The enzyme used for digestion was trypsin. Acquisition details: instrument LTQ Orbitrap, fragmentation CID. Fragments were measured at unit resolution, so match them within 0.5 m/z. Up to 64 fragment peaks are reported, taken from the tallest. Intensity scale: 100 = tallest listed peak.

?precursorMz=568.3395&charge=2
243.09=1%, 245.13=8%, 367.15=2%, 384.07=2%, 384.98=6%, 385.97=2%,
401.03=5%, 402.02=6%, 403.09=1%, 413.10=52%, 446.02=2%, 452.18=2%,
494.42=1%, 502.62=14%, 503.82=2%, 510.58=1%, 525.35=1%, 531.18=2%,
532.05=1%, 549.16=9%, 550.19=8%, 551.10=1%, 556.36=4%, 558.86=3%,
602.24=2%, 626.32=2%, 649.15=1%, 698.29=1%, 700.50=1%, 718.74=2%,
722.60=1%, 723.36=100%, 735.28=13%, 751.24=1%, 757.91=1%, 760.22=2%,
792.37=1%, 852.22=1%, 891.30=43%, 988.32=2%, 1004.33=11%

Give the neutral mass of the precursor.
1134.664 Da, where the mass equals 2 times (m/z − 1.00728).

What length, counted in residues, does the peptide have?
11 amino acid residues.

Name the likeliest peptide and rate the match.
LGIEPPQGVLL
Match confidence: very high, 99%

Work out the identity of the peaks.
[(245.13, "y2"), (384.07, "y4-NH3"), (384.98, "a4"), (401.03, "y4"), (413.10, "b4"), (723.36, "y7"), (735.28, "b7"), (891.30, "b9"), (1004.33, "b10")]